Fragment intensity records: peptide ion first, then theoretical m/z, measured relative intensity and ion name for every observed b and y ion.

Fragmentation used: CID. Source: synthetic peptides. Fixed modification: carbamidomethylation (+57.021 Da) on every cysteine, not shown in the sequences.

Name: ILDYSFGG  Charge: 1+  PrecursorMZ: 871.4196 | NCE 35
280.129 , 2 y3; 342.202 , 11 b3; 367.161 , 3 y4; 505.266 , 12 b4; 530.225 , 14 y5; 592.298 , 28 b5;
645.251 , 14 y6; 739.366 , 100 b6; 758.336 , 3 y7; 796.388 , 48 b7

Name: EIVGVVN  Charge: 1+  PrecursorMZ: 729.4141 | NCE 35
232.129 , 3 y2; 342.202 , 4 b3; 388.219 , 8 y4; 399.224 , 14 b4; 487.287 , 26 y5; 498.292 , 67 b5;
597.361 , 100 b6

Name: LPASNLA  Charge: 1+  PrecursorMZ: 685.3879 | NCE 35
211.144 , 4 b2; 282.181 , 5 b3; 369.213 , 10 b4; 404.214 , 3 y4; 475.251 , 3 y5; 483.256 , 40 b5;
572.304 , 19 y6; 596.340 , 100 b6

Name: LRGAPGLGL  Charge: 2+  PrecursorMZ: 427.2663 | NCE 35
132.102 , 15 y1; 189.123 , 47 y2; 270.192 , 2 b2; 302.207 , 5 y3; 333.208 , 11 b7++; 361.719 , 81 b8++;
370.724 , 2 y8++; 398.251 , 37 b4; 456.282 , 37 y5; 495.304 , 1 b5; 552.325 , 7 b6; 584.340 , 2 y7;
665.409 , 100 b7; 722.431 , 51 b8; 740.441 , 1 y8